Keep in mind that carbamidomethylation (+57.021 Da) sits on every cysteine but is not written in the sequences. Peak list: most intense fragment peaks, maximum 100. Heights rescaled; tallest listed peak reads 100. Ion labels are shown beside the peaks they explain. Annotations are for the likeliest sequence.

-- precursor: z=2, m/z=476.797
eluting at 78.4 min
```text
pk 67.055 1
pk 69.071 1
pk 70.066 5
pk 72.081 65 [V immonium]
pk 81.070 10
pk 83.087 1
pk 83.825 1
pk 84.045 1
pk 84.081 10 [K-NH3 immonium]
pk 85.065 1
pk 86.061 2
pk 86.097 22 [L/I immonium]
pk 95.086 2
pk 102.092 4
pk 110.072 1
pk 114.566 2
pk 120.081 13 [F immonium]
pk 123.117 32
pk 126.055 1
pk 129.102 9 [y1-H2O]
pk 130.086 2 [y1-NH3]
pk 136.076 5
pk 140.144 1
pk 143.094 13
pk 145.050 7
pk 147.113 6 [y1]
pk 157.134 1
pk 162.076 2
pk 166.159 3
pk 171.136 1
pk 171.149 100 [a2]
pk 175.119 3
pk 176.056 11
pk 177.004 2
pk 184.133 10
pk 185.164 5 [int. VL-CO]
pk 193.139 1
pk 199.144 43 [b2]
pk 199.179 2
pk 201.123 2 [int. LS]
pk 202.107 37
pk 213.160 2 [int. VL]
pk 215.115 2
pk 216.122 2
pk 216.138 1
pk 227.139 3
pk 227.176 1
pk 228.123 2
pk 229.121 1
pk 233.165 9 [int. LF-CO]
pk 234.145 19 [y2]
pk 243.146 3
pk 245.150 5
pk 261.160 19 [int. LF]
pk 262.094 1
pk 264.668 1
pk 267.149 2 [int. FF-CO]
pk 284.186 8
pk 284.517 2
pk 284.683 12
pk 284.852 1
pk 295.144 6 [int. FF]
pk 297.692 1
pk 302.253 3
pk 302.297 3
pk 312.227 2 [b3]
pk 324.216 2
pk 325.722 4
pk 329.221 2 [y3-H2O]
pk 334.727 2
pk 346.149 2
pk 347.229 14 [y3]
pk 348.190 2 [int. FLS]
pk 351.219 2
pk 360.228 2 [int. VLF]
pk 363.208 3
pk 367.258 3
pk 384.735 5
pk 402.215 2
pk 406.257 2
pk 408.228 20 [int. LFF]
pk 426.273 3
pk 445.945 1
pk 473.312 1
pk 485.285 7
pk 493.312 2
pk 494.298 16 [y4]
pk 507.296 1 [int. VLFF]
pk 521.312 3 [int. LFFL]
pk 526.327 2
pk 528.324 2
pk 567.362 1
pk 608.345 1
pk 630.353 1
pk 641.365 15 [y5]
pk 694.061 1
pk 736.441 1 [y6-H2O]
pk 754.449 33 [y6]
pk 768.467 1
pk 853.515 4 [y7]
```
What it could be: {"VVLFFLSK": "99%"}
Modifications: none
Share of listed intensity explained: 62%
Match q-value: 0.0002
From protein: SPX domain-containing protein (Esi_0070_0005, D8LS38)
Residues: 9-16
Species: Ectocarpus siliculosus

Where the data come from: The sample was prepared from Ectocarpus siliculosus. Experimental condition: strain: Ec32; material: histones from isolated nuclei; extract: acid-extracted histones, SDS-PAGE gel band, protease digest. Digestion enzyme: trypsin. Fragmentation by HCD; spectra measured on Q Exactive HF-X.